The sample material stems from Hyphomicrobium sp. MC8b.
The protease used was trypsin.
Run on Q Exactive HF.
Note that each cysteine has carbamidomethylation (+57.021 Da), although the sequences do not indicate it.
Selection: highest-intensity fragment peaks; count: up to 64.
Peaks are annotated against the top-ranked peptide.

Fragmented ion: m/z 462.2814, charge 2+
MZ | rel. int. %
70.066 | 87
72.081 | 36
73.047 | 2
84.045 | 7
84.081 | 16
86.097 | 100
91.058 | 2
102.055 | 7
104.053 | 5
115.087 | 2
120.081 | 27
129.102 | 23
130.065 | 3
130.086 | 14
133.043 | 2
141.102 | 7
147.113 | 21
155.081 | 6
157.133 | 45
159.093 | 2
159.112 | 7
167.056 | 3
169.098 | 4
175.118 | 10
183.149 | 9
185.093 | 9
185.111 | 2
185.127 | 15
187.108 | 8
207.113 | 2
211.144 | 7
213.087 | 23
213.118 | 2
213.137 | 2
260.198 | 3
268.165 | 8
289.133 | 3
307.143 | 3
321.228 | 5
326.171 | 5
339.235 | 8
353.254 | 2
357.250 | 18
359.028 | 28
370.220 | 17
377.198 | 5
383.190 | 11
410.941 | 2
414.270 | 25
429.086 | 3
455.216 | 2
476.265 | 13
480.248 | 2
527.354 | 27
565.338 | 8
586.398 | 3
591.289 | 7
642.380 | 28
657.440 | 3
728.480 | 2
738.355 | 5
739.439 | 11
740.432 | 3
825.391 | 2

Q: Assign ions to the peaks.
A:
y1	147.113
y2	260.198
y3	357.250
y4	414.270
y5	527.354
y6	642.380
y7	739.439
y7^2	370.220
b2	185.127
y1-18	129.102
y1-17	130.086
y3-18	339.235
a2	157.133
int AP-28	141.102
int GP	155.081
int AP	169.098
int PL-28	183.149
int PD-28	185.093
int PL	211.144
int PD	213.087
int LGP	268.165
int PDL	326.171
int PDLG	383.190
immonium P	70.066
immonium K-17	84.081
immonium L/I	86.097

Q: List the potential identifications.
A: LAPDLGPLK
Estimated confidence: 0.99
Apparently also in the isolation window: VSFDVAMR, charge 2, m/z 462.73; its peaks: y1 175.118, b2 187.108, y3 377.198, y4 476.265, y5 591.289, y6 738.355, y7 825.391